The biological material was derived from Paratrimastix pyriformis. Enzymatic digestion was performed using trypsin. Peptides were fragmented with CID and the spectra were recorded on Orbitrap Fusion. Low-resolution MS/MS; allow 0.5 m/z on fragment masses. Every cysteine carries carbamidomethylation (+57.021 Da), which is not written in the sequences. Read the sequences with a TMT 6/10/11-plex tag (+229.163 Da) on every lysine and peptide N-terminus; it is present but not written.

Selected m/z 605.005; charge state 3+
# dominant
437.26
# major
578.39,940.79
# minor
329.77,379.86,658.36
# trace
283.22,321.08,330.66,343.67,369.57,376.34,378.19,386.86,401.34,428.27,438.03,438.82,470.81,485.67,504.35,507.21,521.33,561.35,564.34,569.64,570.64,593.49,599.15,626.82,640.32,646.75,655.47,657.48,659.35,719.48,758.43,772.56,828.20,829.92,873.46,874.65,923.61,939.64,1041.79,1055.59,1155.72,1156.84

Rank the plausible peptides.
{"RVSADDPANPGQK": 0.99}

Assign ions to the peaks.
437.26 = b6^2 | 578.39 = b9^2 | 940.79 = y7 | 658.36 = y4 | 379.86 = b5^2 | 329.77 = y4^2 | 561.35 = y3 | 1155.72 = b9 | 873.46 = b6 | 521.33 = b8^2 | 504.35 = y2 | 428.27 = b6-H2O^2 | 376.34 = y1 | 1055.59 = y8 | 1041.79 = b8 | 772.56 = y5 | 719.48 = b12^2 | 470.81 = y7^2 | 386.86 = y5^2 | 655.47 = b11^2 | 659.35 = y4 M+1 | 626.82 = b10^2 | 599.15 = precursor-H2O^3 | 1156.84 = b9 M+1 | 874.65 = b6 M+1

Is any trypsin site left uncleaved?
Yes: after R1 (1 in all).